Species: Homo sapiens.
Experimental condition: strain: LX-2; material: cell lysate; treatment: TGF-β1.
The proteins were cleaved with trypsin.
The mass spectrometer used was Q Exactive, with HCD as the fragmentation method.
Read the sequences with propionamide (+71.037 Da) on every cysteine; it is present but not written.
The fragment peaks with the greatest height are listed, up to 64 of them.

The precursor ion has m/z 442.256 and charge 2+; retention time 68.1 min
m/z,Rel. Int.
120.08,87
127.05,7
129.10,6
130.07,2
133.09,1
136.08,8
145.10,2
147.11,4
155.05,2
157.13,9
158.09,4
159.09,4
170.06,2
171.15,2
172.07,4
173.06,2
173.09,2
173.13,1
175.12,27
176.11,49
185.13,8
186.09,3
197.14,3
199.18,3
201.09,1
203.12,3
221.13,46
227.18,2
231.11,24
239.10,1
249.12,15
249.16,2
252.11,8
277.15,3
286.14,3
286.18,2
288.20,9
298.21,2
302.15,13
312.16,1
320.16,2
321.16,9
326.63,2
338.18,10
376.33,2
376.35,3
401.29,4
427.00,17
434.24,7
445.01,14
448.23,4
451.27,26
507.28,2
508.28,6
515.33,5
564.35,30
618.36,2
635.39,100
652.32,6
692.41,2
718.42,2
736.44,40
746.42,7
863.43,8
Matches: {"FTAILYR": 0.99}
PTMs: none; Chemical formula: C43H66N10O10; Matched intensity: 71%; Bond coverage: 6 of 6; Source protein: MAP7 domain-containing protein 3 (MAP7D3, Q8IWC1); Residues: 142-148; Taxon: Homo sapiens; Observed mass: 882.497 Da; Order taken from the database: none
Assignments:
120.08,F immonium
136.08,Y immonium
145.10,internal TA-CO
157.13,internal AI-CO
158.09,y1-NH3
173.09,internal TA
175.12,y1
185.13,internal AI
199.18,internal IL-CO
221.13,a2
227.18,internal IL
231.11,b2-H2O
249.12,b2
249.16,internal LY-CO
277.15,internal LY
286.18,internal TAI
298.21,internal AIL
302.15,b3-H2O
320.16,b3
321.16,y2-NH3
338.18,y2
434.24,y3-NH3
451.27,y3
564.35,y4
618.36,y5-NH3
635.39,y5
718.42,y6-H2O
736.44,y6